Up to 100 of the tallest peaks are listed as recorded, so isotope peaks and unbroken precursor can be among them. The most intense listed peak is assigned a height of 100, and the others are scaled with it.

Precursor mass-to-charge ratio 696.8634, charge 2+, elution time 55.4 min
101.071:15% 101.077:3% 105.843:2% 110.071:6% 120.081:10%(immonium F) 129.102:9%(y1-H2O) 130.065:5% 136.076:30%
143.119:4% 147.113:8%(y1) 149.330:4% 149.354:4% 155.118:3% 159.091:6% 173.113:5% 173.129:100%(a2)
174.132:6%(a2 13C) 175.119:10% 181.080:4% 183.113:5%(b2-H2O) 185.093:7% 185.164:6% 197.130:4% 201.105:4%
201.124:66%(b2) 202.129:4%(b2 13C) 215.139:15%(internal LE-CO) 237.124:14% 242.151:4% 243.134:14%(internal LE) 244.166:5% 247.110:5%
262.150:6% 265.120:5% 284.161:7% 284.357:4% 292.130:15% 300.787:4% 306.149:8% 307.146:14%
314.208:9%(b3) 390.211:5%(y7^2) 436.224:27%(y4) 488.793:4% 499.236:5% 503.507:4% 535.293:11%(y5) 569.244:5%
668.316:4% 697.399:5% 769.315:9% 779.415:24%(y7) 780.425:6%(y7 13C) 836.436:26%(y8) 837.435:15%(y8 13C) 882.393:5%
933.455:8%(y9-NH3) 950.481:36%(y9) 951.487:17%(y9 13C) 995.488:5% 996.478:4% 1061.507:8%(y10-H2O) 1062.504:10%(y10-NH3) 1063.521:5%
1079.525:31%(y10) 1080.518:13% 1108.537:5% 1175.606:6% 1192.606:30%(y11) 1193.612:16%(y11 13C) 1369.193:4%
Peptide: TVLENGPFVSCVK (prob. 0.99)
Modified residues: none | Precursor error: +0.3 ppm | Intensity explained: 64% | Observed mass: 1391.712 Da

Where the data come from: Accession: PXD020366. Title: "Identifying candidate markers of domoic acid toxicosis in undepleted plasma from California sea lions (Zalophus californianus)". Sample from Zalophus californianus. The sample: material: plasma, undepleted. Proteolytic enzyme: trypsin. Spectra from Orbitrap Fusion Lumos.